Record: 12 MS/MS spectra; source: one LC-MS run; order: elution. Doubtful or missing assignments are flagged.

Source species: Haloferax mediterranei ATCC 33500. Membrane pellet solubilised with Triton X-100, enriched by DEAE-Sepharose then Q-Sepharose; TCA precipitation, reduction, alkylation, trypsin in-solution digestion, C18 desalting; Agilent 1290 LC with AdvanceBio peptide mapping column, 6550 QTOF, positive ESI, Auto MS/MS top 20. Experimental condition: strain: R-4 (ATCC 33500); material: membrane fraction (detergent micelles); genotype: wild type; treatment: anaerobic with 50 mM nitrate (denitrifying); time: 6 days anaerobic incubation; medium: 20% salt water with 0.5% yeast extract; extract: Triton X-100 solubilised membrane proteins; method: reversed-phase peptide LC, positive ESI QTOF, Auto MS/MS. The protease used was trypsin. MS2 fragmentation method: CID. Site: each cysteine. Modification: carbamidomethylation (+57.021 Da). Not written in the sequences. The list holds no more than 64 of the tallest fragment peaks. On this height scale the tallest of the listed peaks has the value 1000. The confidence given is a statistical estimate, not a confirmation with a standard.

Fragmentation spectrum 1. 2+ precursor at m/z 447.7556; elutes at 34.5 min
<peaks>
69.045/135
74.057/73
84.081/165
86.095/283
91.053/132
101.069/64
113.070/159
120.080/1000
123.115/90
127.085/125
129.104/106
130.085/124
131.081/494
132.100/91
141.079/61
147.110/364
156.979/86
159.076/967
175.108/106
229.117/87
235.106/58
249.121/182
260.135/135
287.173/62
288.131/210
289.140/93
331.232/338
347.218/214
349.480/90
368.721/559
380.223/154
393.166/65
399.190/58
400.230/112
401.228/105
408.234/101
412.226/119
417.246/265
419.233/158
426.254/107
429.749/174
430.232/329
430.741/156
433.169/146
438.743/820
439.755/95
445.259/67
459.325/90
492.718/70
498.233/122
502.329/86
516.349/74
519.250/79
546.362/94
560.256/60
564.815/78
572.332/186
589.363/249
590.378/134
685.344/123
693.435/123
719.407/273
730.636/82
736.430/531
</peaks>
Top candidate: GTFSK(+43.01)ALK, strong, 90%
Elemental formula: C40H67N11O12
Theoretical neutral mass: 893.4971 Da
Fragment annotation:
84.08	imm K-NH3
86.10	imm L/I
120.08	imm F
130.09	y1-NH3
131.08	a2
147.11	y1
159.08	b2
235.11	int. FS
249.12	int. TF
288.13	b3-H2O
331.23	y3
368.72	y6^2
393.17	b4
438.74	precursor-H2O^2
502.33	y4
572.33	y5-NH3
589.36	y5
719.41	y6-NH3
736.43	y6

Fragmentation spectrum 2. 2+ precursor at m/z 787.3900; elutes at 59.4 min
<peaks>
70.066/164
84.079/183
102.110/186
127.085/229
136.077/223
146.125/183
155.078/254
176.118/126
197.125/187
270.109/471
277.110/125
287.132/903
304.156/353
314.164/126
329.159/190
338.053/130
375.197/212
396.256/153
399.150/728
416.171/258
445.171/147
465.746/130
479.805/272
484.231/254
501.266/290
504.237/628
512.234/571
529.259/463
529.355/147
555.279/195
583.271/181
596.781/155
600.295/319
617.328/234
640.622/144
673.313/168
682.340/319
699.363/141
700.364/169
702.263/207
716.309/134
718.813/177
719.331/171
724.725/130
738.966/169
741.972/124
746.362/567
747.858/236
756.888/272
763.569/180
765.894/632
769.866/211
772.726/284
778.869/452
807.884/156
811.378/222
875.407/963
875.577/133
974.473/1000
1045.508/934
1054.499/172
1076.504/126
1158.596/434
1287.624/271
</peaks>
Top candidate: K(+43.01)DELAVEELEAER, weak, 60%; or (+43.01)-KDELAVEELEAER, very weak, 30%
Localization is not certain.
Fragment annotation (top candidate):
270.11	b2-NH3
287.13	b2
304.16	y2
375.20	y3
399.15	b3-NH3
416.17	b3
501.27	a4
504.24	y4
512.23	b4-NH3
529.26	b4
583.27	b5-NH3
600.30	b5
617.33	y5
682.34	b6-NH3
699.36	b6
746.36	y6
778.87	precursor-NH3^2
811.38	b7-NH3
875.41	y7
974.47	y8
1045.51	y9
1158.60	y10
1287.62	y11

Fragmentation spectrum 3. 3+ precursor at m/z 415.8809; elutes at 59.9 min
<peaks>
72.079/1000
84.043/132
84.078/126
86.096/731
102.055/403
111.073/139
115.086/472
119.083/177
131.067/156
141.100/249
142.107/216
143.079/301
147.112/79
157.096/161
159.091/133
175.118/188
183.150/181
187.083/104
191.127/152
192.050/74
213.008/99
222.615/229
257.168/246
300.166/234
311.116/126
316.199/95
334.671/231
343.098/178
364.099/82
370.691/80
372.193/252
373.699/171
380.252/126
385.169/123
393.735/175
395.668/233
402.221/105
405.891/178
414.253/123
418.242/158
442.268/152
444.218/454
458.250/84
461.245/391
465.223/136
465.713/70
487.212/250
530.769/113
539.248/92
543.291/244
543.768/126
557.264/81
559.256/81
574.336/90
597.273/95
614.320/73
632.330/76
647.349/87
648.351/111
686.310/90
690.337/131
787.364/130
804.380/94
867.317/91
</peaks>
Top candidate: AALWDEVK(+43.01)DR, strong, 90%
Elemental formula: C54H84N16O18
Theoretical neutral mass: 1244.6150 Da
Fragment annotation:
72.08	imm V
84.04	imm E-H2O
86.10	imm L/I
102.06	imm E
115.09	a2
143.08	b2
159.09	imm W
175.12	y1
222.62	y3-NH3^2
444.22	y3-NH3
461.25	y3
557.26	b5
686.31	b6
804.38	y6

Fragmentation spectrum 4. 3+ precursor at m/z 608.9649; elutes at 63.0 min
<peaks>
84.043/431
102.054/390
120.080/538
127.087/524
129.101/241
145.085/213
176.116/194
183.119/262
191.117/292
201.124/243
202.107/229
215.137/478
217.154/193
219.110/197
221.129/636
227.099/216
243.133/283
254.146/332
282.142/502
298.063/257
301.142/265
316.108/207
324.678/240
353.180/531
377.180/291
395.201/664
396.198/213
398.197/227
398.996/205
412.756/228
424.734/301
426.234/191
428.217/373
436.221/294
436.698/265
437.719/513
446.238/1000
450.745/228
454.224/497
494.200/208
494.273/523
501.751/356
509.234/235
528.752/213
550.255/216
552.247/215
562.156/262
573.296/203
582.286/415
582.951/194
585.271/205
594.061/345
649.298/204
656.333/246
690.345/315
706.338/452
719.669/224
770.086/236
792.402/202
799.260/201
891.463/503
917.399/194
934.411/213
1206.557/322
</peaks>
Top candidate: ELGATFADEPEK(+43.01)VYGR, weak, 40%; or none of these, weak, 60%
Fragment annotation:
84.04	imm E-H2O
102.05	a1
120.08	imm F
215.14	a2
243.13	b2
282.14	b3-H2O
324.68	y5-NH3^2
353.18	b4-H2O
377.18	int. GATF
395.20	y3
437.72	y7-NH3^2
446.24	y7^2
454.22	b5-H2O
494.27	y4
501.75	y8-H2O^2
690.35	b7
891.46	y7
934.41	b9
1206.56	y10

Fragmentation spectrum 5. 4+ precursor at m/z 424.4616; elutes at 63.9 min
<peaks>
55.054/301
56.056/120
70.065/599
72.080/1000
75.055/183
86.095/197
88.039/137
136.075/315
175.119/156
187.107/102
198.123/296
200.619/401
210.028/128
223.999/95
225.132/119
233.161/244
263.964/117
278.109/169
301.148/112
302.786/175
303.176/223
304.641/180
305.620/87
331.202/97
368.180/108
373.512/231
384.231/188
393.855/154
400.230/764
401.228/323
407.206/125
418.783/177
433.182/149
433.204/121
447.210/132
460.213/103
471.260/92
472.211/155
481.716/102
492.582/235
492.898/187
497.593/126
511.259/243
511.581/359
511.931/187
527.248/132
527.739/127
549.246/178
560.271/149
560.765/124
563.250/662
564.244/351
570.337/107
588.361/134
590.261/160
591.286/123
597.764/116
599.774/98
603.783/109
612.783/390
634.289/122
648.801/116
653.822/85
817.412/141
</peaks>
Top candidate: YGGISVPQAVDVAPQR plus a calcium ion in place of two protons (+37.947 Da), site not determined, weak, 40%; or none of these, weak, 60%
Fragment annotation:
70.07	imm P
72.08	imm V
86.10	imm L/I
136.08	imm Y
175.12	y1
200.62	y3^2
278.11	b3
303.18	y2
400.23	y3
447.21	y8^2
460.21	b5-H2O
471.26	y4
570.34	y5

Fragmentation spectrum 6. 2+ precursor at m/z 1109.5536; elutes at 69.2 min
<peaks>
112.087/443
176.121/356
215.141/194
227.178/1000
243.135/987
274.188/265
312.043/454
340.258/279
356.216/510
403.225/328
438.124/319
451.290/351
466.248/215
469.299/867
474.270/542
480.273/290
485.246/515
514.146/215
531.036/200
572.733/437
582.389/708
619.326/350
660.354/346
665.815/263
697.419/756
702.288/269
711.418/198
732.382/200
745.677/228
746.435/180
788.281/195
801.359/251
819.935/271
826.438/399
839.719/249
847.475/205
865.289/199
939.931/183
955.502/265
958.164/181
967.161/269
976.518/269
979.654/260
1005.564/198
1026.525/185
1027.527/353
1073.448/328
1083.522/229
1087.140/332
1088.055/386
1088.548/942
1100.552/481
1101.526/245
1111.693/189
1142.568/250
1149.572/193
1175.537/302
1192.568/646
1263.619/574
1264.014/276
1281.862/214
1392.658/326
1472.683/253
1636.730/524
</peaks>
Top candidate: IIIEIDEEADTETTK(+43.01)AEVR, strong, 85%; or none of these, very weak, 15%
Elemental formula: C93H156N24O38
Theoretical neutral mass: 2217.1012 Da
Fragment annotation:
112.09	imm R-NH3
215.14	int. IE-CO
227.18	b2
243.14	int. IE
274.19	y2
340.26	b3
356.22	int. IIE
403.23	y3
451.29	b4-H2O
469.30	b4
474.27	y4
582.39	b5
697.42	b6
847.48	y7
939.93	y16^2
955.50	b8
976.52	y8
1026.53	b9
1100.55	precursor-H2O^2
1175.54	y10-NH3
1192.57	y10
1263.62	y11
1392.66	y12
1472.68	b13
1636.73	y14

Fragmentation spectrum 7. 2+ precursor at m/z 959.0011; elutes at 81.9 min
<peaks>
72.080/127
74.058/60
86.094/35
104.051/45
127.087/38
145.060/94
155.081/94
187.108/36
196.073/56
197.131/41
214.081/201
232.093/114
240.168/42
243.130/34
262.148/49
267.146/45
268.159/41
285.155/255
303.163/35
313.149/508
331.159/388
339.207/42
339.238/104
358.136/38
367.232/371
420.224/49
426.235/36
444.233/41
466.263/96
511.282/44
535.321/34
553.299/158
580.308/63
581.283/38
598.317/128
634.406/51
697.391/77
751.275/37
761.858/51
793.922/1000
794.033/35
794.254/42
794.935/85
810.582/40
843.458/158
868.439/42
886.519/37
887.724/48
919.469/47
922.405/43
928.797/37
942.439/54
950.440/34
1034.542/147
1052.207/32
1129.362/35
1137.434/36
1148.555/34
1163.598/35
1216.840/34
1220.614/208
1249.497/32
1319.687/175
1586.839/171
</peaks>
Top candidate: (+43.01)-TSVPGIVGEPAETAVGYVK, weak, 40%; or none of these, weak, 60%
Fragment annotation:
72.08	imm V
74.06	imm T
86.09	imm L/I
127.09	int. PG-CO
145.06	b1
155.08	int. PG
187.11	int. SV
214.08	b2-H2O
232.09	b2
303.16	a3
313.15	b3-H2O
331.16	b3
367.23	int. VPGI
466.26	y4
553.30	int. PGIVGE
580.31	b6-H2O
598.32	b6
697.39	b7
793.92	y16^2
843.46	y17^2
1034.54	y10
1163.60	y11
1220.61	y12
1319.69	y13
1586.84	y16

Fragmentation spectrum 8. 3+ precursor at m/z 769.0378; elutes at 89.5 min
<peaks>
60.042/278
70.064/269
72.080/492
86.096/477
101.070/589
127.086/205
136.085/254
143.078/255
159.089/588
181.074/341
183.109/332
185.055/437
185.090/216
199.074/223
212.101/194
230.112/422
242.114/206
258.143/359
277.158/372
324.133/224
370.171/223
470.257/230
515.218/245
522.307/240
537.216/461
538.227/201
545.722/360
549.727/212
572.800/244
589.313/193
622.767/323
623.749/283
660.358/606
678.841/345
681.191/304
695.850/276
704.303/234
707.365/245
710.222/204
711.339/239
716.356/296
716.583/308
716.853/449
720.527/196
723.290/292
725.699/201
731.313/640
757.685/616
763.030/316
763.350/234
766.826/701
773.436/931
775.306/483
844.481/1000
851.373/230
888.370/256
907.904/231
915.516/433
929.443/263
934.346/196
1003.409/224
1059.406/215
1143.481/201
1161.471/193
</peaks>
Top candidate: unassigned

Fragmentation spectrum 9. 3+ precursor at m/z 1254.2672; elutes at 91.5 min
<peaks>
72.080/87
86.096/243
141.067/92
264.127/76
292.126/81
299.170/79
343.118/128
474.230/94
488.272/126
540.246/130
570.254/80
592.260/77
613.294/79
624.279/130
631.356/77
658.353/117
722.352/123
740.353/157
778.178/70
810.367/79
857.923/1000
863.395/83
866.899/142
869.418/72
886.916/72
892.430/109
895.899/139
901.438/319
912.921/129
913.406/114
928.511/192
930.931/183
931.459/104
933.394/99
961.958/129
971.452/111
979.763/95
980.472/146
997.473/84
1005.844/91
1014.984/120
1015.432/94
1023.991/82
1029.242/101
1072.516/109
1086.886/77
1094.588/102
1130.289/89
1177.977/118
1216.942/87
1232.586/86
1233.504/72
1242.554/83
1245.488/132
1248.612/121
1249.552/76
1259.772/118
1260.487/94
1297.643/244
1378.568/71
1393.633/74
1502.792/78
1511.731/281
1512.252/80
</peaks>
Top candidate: AGYFTTVNGQEGSVSVIGAVSPPGGDFSEPVTQNTLR with a sodium ion in place of a proton (+21.982 Da) (unlocalised), weak, 40%; or none of these, weak, 60%
Fragment annotation:
72.08	imm V
86.10	imm L/I
292.13	b3
540.25	b5
631.36	y5
722.35	b7-H2O
740.35	b7
857.92	y16^2
892.43	y17-H2O^2
901.44	y17^2
928.51	y8
1014.98	y20^2
1248.61	precursor-NH3^3

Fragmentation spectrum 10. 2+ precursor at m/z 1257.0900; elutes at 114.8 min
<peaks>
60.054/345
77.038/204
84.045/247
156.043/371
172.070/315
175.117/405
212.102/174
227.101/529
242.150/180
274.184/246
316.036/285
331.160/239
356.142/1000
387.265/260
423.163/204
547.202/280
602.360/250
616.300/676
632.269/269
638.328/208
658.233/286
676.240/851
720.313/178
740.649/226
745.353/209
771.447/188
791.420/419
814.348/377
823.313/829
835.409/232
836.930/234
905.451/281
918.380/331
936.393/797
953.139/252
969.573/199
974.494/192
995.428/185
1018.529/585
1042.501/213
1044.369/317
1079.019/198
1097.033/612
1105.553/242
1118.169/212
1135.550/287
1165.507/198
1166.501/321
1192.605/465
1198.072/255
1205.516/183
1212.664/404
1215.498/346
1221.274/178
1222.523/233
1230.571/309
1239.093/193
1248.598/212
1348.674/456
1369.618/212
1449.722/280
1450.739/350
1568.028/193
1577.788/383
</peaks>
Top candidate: (+27.99)-EYPEEFIQTGVSSIDGMNTLVR, strong, 90%
Elemental formula: C109H169N27O39S
Theoretical neutral mass: 2512.1792 Da
Fragment annotation:
84.05	imm E-H2O
175.12	y1
227.10	int. PE
242.15	int. IQ
274.18	y2
331.16	int. GVSS
356.14	int. PEE
387.27	y3
547.20	b4
602.36	y5
658.23	b5-H2O
676.24	b5
823.31	b6
836.93	y16-H2O^2
905.45	y8
918.38	b7-H2O
936.39	b7
1018.53	y9
1097.03	y20^2
1105.55	y10
1165.51	b9
1192.61	y11
1205.52	b10-NH3
1222.52	b10
1248.60	precursor-NH3^2
1348.67	y13
1449.72	y14
1577.79	y15

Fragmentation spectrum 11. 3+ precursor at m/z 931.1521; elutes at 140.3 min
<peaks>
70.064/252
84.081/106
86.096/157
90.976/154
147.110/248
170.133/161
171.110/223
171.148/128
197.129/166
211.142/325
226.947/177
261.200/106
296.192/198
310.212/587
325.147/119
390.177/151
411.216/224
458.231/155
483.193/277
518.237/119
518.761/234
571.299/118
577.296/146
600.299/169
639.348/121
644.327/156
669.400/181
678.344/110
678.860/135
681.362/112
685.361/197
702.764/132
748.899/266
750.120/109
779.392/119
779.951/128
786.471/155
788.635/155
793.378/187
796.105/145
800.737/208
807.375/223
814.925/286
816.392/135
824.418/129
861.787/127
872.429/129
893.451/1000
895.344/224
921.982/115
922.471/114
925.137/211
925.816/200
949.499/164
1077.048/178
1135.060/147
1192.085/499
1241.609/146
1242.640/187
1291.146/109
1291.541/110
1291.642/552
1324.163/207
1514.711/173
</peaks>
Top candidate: IPVVDDGGALVGIATLDDVVATTGEMLK + a sodium ion in place of a proton (+21.982 Da) (site open), weak, 40%; or none of these, weak, 60%
Fragment annotation:
70.06	imm P
84.08	imm K-NH3
86.10	imm L/I
147.11	y1
211.14	b2
310.21	b3
577.30	y5
678.34	y6
779.39	y7
793.38	y15^2
824.42	b9
893.45	y27^3
925.14	precursor-H2O^3
949.50	y9
1077.05	y22^2
1192.09	y24^2
1241.61	y25^2
1291.15	y26^2
1514.71	y14

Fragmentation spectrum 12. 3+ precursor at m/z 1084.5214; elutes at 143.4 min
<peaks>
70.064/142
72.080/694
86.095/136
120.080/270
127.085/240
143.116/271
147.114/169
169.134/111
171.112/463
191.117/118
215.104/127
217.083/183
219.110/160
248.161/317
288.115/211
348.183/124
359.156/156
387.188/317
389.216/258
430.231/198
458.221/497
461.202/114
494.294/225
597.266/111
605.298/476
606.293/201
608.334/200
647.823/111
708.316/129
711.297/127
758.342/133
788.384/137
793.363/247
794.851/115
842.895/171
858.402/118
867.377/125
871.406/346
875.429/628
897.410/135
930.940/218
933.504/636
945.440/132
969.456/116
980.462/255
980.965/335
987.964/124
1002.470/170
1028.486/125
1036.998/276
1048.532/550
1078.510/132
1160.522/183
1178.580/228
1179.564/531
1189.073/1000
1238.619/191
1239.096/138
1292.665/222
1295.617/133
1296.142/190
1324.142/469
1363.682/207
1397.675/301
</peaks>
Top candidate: AVTDAFGNVPSEFLDVGFALMDPVENFVTK with a sodium ion in place of a proton (+21.982 Da); the site is not settled, strong, 90%
Fragment annotation:
70.06	imm P
72.08	imm V
86.10	imm L/I
120.08	imm F
143.12	a2
147.11	y1
171.11	b2
217.08	int. TD
248.16	y2
387.19	b4
389.22	int. GFAL
430.23	a5
458.22	b5
461.20	int. PSEF
494.29	y4
605.30	b6
608.33	y5
711.30	int. PSEFLD(+21.98)
758.34	b8-H2O
858.40	b9-NH3
875.43	b9
933.50	y8
1048.53	y9
1078.51	precursor-H2O^3
1179.56	y10
1189.07	y21^2
1238.62	y22^2
1292.67	y11
1295.62	y23^2
1324.14	y24^2
1363.68	y12
1397.68	y25^2